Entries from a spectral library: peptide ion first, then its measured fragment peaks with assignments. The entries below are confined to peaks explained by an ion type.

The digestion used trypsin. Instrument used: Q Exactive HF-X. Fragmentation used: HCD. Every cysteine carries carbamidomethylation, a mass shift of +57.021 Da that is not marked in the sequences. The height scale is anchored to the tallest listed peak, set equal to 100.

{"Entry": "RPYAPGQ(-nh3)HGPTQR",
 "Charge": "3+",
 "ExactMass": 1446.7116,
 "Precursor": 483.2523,
 "moz": [101.073, 110.073, 112.089, 157.110, 158.095, 167.095, 175.121, 195.090, 251.145, 286.154, 306.124, 348.187, 394.700, 403.706, 417.229, 423.213, 436.719, 445.726, 471.244, 474.236, 477.250, 477.579, 480.742, 488.269, 501.284, 541.283, 558.308, 625.315, 642.346, 646.322, 695.361, 725.380, 753.380, 806.393, 863.424],
 "intensity": [6, 100, 5, 10, 4, 6, 12, 11, 4, 5, 5, 8, 12, 7, 6, 6, 6, 27, 6, 14, 21, 39, 10, 30, 28, 4, 55, 4, 17, 5, 6, 4, 14, 5, 5],
 "annotation": ["imm. Q", "imm. H", "imm. R-NH3", "y1-H2O", "y1-NH3", "internal-HG-CO", "y1", "internal-HG", "y4++", "y2-NH3", "internal-GQ(-nh3)H", "y6++", "y7-H2O++", "y7++", "b3", "y8-H2O++", "b8-H2O++", "b8++", "b4-NH3", "b9++", "precursor-H2O+++", "precursor-NH3+++", "y9++", "b4", "y4", "y5-NH3", "y5", "b6-NH3", "b6", "y12++", "y6", "a7", "b7", "y7", "y8"]}
Confidence: fairly high, 90%